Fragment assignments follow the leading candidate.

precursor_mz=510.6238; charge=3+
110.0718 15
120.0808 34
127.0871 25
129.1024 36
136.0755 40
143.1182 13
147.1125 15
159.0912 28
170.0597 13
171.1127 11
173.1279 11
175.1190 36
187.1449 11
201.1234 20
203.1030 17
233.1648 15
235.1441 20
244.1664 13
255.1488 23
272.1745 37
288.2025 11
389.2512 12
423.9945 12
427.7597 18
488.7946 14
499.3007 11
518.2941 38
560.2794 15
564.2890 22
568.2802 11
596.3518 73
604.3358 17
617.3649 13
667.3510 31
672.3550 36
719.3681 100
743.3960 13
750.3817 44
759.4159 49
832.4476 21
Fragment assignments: {"y1 +K": 147.1125, "y3 +AK(carb)": 389.2512, "y4 +E": 518.2941, "y5 +V": 617.3649, "b2 +VT": 201.1234, "b6": 672.3550, "y1-H2O": 129.1024, "a2": 173.1279}
Peptide call: VTKEDVVAAVEAK(carb)K [0.40]; none of these [0.60]
Precursor neutral mass: 1528.850 Da

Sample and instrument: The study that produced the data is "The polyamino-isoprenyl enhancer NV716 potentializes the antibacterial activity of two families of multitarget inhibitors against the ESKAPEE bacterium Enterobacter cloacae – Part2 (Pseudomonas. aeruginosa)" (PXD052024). Origin (species): Pseudomonas aeruginosa BWHPSA046. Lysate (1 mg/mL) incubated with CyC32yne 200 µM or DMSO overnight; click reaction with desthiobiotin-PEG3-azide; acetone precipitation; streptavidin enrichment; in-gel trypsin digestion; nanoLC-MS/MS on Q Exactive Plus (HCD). The sample: strain: PAO1; material: total cell lysate; extract: streptavidin enrichment of desthiobiotin-clicked proteins. Enzymatic digestion was performed using trypsin. Instrument = Q Exactive Plus. Peaks come from MaxQuant's processed lists, in which most multiply charged fragments are given as 1+.